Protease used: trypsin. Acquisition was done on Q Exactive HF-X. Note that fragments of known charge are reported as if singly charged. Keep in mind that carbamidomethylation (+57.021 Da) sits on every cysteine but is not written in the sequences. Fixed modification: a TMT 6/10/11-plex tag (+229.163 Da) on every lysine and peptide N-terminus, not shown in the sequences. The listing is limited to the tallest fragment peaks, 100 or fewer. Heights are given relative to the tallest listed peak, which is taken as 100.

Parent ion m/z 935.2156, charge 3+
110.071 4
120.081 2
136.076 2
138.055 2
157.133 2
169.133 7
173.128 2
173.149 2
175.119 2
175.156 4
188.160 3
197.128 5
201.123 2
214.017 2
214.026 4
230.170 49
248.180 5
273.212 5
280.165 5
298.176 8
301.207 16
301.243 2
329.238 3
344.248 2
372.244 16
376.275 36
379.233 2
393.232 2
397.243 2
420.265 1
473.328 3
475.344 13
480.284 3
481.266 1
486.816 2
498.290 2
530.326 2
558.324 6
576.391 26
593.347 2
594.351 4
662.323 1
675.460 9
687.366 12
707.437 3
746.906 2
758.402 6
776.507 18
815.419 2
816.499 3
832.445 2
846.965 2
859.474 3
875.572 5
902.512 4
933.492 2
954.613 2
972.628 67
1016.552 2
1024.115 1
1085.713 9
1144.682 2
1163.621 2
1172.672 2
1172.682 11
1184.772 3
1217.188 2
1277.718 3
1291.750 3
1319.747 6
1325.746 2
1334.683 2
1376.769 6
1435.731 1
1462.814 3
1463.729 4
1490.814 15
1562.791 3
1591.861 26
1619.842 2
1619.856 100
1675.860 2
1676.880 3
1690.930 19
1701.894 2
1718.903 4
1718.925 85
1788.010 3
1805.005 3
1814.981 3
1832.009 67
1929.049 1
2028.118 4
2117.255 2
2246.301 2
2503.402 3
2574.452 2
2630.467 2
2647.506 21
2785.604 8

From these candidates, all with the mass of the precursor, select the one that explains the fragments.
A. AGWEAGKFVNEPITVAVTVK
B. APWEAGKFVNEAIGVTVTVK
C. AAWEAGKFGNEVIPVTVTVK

Option C. Matched b and y fragment ions: 6 for A, 10 for B and 27 for C.

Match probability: 99%
Assignments:
* 120.081 = F immonium
* 169.133 = internal PV-CO
* 173.128 = internal VT-CO
* 197.128 = internal PV
* 201.123 = internal VT
* 230.170 = intact tag
* 273.212 = a1
* 280.165 = internal PVT-H2O
* 298.176 = internal PVT
* 301.207 = b1
* 344.248 = a2
* 372.244 = b2
* 376.275 = y1
* 397.243 = internal PVTV
* 475.344 = y2
* 486.816 = y7^2
* 498.290 = internal PVTVT
* 530.326 = a3
* 558.324 = b3
* 576.391 = y3
* 675.460 = y4
* 687.366 = b4
* 758.402 = b5
* 776.507 = y5
* 815.419 = b6
* 875.572 = y6
* 954.613 = y7-H2O
* 972.628 = y7
* 1085.713 = y8
* 1144.682 = a7
* 1172.682 = b7
* 1184.772 = y9
* 1291.750 = a8
* 1319.747 = b8
* 1376.769 = b9
* 1462.814 = a10
* 1490.814 = b10
* 1591.861 = a11
* 1619.856 = b11
* 1690.930 = a12
* 1701.894 = b12-NH3
* 1718.925 = b12
* 1814.981 = b13-NH3
* 1832.009 = b13
* 1929.049 = b14
* 2028.118 = b15
* 2117.255 = y16
* 2246.301 = y17